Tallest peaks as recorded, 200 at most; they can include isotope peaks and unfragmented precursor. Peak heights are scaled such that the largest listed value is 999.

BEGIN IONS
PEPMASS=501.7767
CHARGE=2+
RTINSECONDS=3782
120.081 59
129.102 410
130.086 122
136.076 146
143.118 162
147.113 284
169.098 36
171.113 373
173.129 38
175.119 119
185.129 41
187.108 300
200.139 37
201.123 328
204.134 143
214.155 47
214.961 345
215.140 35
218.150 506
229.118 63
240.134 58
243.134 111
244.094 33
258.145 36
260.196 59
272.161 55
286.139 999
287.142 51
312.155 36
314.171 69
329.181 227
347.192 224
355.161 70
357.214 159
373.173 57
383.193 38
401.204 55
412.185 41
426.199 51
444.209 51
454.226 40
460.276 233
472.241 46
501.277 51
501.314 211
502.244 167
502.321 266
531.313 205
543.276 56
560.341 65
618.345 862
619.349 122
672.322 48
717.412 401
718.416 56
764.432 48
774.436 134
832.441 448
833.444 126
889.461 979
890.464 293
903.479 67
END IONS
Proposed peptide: LGDVSALEAK
Reliability: 0.99
Alternatives: none
Mods: none | Molecular formula: C43H75N11O16 | Precursor error: -0.5 ppm | Backbone bonds with an ion: 9 of 9 | Source protein: Chaperone protein DnaK (dnaK, B9L8Z0) | Residues whose order the peaks leave open: none
Fragment matches:
- 147.113: y(1)
- 218.150: y(2)
- 347.192: y(3)
- 460.276: y(4)
- 531.313: y(5)
- 618.345: y(6)
- 717.412: y(7)
- 832.441: y(8)
- 889.461: y(9)
- 171.113: b(2)
- 286.139: b(3)
- 472.241: b(5)
- 543.276: b(6)
- 129.102: y(1)-H2O
- 130.086: y(1)-NH3
- 200.139: y(2)-H2O
- 201.123: y(2)-NH3
- 329.181: y(3)-H2O
- 454.226: b(5)-H2O
- 143.118: a(2)
- 258.145: a(3)
- 169.098: int VS-H2O
- 185.129: int AL
- 187.108: int VS
- 215.140: int LE-CO
- 243.134: int LE
- 272.161: int SAL
- 314.171: int ALE
- 373.173: int DVSA
- 401.204: int SALE
- 287.142: b(3) 13C
- 619.349: y(6) 13C
- 718.416: y(7) 13C
- 833.444: y(8) 13C
- 890.464: y(9) 13C

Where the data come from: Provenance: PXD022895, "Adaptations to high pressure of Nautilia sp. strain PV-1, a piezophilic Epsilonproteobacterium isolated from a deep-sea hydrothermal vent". The biological material was derived from Nautilia sp. PV-1. Sample details: strain: PV-1; material: cells; genome: NZ_CP026530. Enzyme used for proteolysis: trypsin. MS/MS acquired on Q Exactive HF.